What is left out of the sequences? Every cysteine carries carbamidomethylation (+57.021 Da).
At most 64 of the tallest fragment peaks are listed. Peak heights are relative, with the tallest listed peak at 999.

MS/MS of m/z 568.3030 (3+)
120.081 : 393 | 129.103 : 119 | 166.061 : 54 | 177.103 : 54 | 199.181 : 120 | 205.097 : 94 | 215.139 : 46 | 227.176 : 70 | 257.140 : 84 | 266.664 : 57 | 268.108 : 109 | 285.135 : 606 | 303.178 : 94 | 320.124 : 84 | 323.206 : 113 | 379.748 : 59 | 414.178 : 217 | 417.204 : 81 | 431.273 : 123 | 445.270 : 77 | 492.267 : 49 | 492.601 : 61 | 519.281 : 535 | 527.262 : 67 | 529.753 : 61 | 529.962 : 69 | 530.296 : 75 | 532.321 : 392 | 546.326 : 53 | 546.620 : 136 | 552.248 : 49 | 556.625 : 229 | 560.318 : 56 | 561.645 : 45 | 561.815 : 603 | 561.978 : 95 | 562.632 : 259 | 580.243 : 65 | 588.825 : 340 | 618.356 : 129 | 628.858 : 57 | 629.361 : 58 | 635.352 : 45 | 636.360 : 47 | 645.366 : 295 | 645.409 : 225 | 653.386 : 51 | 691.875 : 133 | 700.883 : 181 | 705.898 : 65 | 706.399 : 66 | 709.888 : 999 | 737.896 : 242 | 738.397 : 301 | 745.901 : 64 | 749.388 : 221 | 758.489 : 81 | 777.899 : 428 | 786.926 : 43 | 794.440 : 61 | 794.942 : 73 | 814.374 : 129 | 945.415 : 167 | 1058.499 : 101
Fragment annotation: [(303.18, "y3 +AGR"), (431.27, "y4 +K"), (532.32, "y5 +T"), (266.66, "y5++"), (645.41, "y6 +I"), (323.21, "y6++"), (758.49, "y7 +I"), (379.75, "y7++"), (445.27, "y8++ +M"), (560.32, "y10++ +TE"), (588.83, "y11++ +G"), (645.37, "y12++ +I"), (709.89, "y13++ +E"), (519.28, "y14+++ +H"), (285.14, "b2 +FH"), (414.18, "b3 +E"), (527.26, "b4 +I"), (814.37, "b7 +GTE"), (945.42, "b8 +M"), (1058.50, "b9 +I"), (529.75, "b9++"), (636.36, "y12-H2O++"), (700.88, "y13-H2O++"), (257.14, "a2"), (562.63, "parent-NH3+++"), (199.18, "int. II-CO"), (215.14, "int. IT"), (227.18, "int. II"), (120.08, "imm. F")]
Peptide: FHEIGTEMIITKAGR, secure, 99%
PTMs: none
Calculated monoisotopic mass: 1701.8872 Da
Matched intensity: 59%
Bonds covered: 11 of 14
Neutral mass: 1701.887 Da
Order not fixed by the main ion series: T6-E7, A13-R15

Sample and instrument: Sample conditions: run type: standard. Note that fragmentation was by HCD. Source: synthetic peptides.